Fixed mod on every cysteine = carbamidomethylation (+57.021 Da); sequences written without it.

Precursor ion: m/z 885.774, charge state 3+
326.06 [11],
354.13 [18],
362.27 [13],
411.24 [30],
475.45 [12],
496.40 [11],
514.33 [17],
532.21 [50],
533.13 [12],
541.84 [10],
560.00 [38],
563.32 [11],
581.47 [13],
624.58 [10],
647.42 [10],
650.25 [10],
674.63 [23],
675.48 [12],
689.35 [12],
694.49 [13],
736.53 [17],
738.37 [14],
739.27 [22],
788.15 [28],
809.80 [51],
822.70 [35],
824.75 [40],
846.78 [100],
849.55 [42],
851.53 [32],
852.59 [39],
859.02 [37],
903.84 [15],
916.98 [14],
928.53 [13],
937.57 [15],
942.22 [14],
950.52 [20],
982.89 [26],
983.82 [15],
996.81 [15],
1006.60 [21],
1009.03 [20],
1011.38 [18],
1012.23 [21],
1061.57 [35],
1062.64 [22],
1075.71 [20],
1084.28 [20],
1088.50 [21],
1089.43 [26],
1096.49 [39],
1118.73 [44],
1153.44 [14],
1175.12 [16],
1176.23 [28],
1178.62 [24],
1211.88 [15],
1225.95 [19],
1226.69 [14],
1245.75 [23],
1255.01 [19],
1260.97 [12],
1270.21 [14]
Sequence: LLNHFM[+15.9949]AYGDVEEGPLGFDKVTGK at M+2
Conf.: 99%
Molecular formula: C120H181N29O37S | Monoisotopic mass: 2652.2894 Da | Share of listed intensity explained: 26% | Bond coverage: 10 of 23 | From protein: UBP1-associated protein 2C (UBA2C, Q9LKA4) | Species: Arabidopsis thaliana | Precursor neutral mass: 2654.300 Da (M+2 peak) | Stretches of unproven order: N3-H4, F5-Y8, G9-D10, V11-E12, G14-L16, G17-F18, D19-V21, G23-K24
Interpreted peaks:
- 647.42: y6
- 851.53: y8
- 1118.73: y11
- 560.00: y11^2+
- 624.58: y12^2+
- 738.37: y14^2+
- 824.75: y16^2+
- 1088.50: y20^2+
- 809.80: y22^3+
- 1006.60: b8
- 1178.62: b10
- 1175.12: b21^2+
- 1225.95: b22^2+
- 1061.57: y10 or b19^2+

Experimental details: Organism: Arabidopsis thaliana. Digested with trypsin. Instrument of acquisition: LTQ Orbitrap Velos. Fragment m/z values are accurate only to about 0.5.